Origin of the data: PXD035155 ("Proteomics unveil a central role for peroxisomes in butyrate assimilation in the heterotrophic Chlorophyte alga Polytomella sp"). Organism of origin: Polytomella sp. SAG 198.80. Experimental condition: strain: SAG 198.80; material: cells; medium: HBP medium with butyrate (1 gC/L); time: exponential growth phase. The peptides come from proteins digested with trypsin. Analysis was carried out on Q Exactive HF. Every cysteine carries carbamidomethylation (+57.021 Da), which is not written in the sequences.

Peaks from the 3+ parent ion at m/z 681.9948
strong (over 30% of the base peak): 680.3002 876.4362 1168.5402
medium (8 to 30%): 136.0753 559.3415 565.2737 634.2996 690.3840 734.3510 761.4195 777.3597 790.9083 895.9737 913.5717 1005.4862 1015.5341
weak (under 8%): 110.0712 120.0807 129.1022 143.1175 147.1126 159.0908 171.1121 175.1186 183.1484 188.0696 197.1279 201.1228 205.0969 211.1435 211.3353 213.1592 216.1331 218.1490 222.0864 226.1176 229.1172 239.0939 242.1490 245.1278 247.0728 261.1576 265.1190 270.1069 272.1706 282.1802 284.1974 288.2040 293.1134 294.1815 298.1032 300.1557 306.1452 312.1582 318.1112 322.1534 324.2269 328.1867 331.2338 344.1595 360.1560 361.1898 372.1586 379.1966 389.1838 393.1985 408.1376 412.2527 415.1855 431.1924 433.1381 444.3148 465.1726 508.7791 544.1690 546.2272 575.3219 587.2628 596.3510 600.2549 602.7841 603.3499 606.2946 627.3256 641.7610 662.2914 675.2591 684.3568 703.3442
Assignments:
147.1126: y1
218.1490: y2
331.2338: y3
444.3148: y4
559.3415: y5
690.3840: y6
761.4195: y7
1005.4862: y9
216.1331: b2
379.1966: b3
565.2737: b4
680.3002: b5
777.3597: b6
389.1838: b6^2
876.4362: b7
1168.5402: b9
129.1022: y1-18
201.1228: y2-17
361.1898: b3-18
662.2914: b5-18
197.1279: PV internal
229.1172: DL internal
247.0728: MD internal
265.1190: YE-28 internal
293.1134: YE internal
318.1112: DAM internal
360.1560: MDL internal
408.1376: YED internal
431.1924: AMDL internal
433.1381: DAMD internal
465.1726: YWD internal
136.0753: Y immonium
159.0908: W immonium
First choice: SKYWDPVYEDAMDLIAK (high)
Chemical formula: C94H138N20O29S
Share of listed intensity explained: 62%
Backbone bonds with an ion: 15 of 16
Source protein: Citrate synthase (PPAR00522_LOCUS15355, A0A6U0X887)
Residues: 194-210
Observed mass: 2042.963 Da
Order not shown by the fragments: S1-K2